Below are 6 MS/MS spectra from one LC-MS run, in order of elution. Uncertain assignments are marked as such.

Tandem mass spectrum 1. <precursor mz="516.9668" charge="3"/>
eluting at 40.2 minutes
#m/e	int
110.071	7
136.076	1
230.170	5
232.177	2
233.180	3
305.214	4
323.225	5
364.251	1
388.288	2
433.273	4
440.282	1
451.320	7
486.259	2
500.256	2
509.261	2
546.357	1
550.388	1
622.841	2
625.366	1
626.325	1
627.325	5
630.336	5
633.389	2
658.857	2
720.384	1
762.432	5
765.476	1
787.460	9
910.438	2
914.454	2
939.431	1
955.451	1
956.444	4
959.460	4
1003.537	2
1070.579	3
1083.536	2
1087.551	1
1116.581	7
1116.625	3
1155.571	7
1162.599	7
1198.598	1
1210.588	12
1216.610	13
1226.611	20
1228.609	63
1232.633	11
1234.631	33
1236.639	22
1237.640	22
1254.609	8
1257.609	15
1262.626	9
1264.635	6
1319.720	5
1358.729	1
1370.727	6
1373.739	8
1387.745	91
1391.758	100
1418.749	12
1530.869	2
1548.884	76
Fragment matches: 451.320 is y1; 550.388 is y2; 765.476 is y4; 1003.537 is y6; 1116.625 is y7; 433.273 is b1; 546.357 is b2; 633.389 is b3; 1548.884 is p; 305.214 is whole tag
Rank 1: [TMTpro]-QLSESQVK[TMTpro] and a sodium ion in place of a proton (+21.982 Da), position not fixed by the fragments, 40%

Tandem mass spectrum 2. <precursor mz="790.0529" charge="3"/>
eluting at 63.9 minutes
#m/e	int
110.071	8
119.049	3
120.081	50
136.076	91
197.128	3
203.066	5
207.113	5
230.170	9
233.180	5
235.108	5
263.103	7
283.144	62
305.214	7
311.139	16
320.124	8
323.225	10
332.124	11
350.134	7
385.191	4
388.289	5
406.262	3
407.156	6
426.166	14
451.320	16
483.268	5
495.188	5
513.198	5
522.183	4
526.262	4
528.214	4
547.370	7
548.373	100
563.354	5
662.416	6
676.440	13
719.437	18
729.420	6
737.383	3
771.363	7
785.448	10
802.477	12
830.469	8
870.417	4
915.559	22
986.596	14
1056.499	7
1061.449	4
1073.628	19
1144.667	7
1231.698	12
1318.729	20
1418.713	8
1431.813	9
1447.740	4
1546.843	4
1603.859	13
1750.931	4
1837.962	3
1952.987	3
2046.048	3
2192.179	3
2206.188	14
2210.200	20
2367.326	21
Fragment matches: 483.268 is y5; 1061.449 is y11; 406.262 is b1; 737.383 is b4; 305.214 is whole tag
Rank 1: [TMTpro]-TPM[Oxidation]SVLQQTGGSMMDGPGPR at M+1, 40%

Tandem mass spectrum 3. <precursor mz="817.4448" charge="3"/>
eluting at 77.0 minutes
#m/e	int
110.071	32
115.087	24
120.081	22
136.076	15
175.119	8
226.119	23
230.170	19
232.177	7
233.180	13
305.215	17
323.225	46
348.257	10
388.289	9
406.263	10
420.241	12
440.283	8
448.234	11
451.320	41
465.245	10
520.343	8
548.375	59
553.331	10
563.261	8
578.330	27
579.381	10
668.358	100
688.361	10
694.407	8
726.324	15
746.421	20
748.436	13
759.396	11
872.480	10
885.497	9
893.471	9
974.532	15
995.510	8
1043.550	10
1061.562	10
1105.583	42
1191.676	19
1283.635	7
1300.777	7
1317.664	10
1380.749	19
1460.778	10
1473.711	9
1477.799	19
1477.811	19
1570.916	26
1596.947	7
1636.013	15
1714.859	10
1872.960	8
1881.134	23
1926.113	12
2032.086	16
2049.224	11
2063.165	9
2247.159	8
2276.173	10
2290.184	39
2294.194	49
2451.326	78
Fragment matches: 451.320 is y1; 1380.749 is y9; 1477.799 is y10; 420.241 is b1; 688.361 is b4; 759.396 is b5; 872.480 is b6; 1714.859 is b14; 1460.778 is y10-NH3; 305.215 is whole tag
Rank 1: [TMTpro]-DGPNALTPPPTTPEWVK[TMTpro] + a sodium ion in place of a proton (+21.982 Da) (site open), 40%

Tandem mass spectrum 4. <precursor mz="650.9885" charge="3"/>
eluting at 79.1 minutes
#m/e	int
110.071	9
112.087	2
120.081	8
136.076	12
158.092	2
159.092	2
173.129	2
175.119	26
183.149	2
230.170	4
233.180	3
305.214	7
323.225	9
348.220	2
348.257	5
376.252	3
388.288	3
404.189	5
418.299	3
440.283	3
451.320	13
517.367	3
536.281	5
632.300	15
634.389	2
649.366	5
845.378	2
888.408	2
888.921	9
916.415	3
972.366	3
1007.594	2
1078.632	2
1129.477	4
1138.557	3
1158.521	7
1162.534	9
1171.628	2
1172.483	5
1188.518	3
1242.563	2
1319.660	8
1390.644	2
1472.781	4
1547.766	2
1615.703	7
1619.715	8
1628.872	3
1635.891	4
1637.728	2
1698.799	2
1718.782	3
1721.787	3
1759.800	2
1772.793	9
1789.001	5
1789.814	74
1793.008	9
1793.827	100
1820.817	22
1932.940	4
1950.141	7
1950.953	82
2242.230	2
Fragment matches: 175.119 is y1; 404.189 is y3; 632.300 is y5; 376.252 is b1; 536.281 is b2; 649.366 is b3; 1319.660 is b9; 1547.766 is b11; 158.092 is y1-NH3; 972.366 is y8-NH3; 1172.483 is y10-NH3; 1759.800 is b13-NH3; 348.257 is a1; 1950.953 is p; 112.087 is imm. R-NH3; 136.076 is imm. Y; 305.214 is whole tag
Rank 1: [TMTpro]-AC[Carbamidomethyl]LISLGYDVENDR, carrying a sodium ion in place of a proton (+21.982 Da) at an undetermined site, 40%

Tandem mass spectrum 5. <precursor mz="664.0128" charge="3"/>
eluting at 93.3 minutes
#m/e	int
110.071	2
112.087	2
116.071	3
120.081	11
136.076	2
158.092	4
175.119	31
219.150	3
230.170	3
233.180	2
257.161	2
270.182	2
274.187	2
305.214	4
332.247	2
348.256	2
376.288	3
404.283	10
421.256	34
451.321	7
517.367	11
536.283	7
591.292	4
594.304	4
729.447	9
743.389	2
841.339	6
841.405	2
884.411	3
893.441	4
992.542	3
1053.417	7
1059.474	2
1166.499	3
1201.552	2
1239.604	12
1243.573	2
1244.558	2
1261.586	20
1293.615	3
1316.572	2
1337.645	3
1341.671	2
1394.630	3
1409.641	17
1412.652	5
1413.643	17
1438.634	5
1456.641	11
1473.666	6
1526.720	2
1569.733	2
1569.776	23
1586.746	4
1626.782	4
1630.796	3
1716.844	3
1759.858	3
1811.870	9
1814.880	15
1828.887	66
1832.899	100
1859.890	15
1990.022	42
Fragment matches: 175.119 is y1; 274.187 is y2; 421.256 is y3; 536.283 is y4; 992.542 is y8; 1239.604 is y10; 1473.666 is y12; 1586.746 is y13; 404.283 is b1; 517.367 is b2; 1569.776 is b11; 1716.844 is b12; 158.092 is y1-NH3; 257.161 is y2-NH3; 1456.641 is y12-NH3; 1569.733 is y13-NH3; 893.441 is b5-H2O; 376.288 is a1; 1990.022 is p; 112.087 is imm. R-NH3; 120.081 is imm. F; 305.214 is whole tag
Rank 1: [TMTpro]-VIPDC[Carbamidomethyl]SLTLEDFVR, carrying a sodium ion in place of a proton (+21.982 Da) at an undetermined site, 90%
Protein's organism: Rattus norvegicus

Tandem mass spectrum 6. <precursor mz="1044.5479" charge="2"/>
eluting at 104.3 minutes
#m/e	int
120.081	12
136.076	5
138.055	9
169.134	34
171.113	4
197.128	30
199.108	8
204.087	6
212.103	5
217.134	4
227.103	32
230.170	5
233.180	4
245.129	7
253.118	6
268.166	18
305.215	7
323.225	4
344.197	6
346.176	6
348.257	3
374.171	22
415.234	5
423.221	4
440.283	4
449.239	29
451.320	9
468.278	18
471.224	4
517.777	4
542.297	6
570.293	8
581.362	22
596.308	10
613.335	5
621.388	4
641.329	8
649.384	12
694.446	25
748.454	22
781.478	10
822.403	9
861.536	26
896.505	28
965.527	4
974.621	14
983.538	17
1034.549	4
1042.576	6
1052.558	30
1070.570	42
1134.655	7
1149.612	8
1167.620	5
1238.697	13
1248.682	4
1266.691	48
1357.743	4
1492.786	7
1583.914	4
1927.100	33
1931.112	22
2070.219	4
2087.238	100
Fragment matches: 253.118 is y2; 449.239 is y4; 596.308 is y5; 822.403 is y7; 468.278 is b1; 581.362 is b2; 694.446 is b3; 781.478 is b4; 896.505 is b5; 983.538 is b6; 1070.570 is b7; 1167.620 is b8; 1266.691 is b9; 1492.786 is b11; 965.527 is b6-H2O; 1052.558 is b7-H2O; 1149.612 is b8-H2O; 1248.682 is b9-H2O; 440.283 is a1; 1042.576 is a7; 1238.697 is a9; 268.166 is internal PVA; 344.197 is internal FPV; 374.171 is internal PEF; 415.234 is internal FPVA; 423.221 is internal PVPE; 471.224 is internal PEFP; 570.293 is internal PVPEF; 641.329 is internal PEFPVA; 120.081 is imm. F; 136.076 is imm. Y; 305.215 is whole tag
Rank 1: [TMTpro]-YILSDSSPVPEFPVAY, 99%
Modified residues: a TMTpro tag on the N-terminus; Mass error: +1.2 ppm; Protein's organism: Rattus norvegicus; Order not shown by the fragments: P10-E11, P13-V14, A15-Y16

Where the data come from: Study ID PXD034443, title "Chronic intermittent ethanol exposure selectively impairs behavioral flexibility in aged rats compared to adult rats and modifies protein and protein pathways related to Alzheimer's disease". The biological material was derived from Rattus norvegicus. Conditions of this sample: material: hippocampus; time: aged (70 weeks old at start); tmt mix: ethanol gavage and water gavage rats; fraction: 2. The protein sample was treated with trypsin for digestion. Instrument | Q Exactive HF.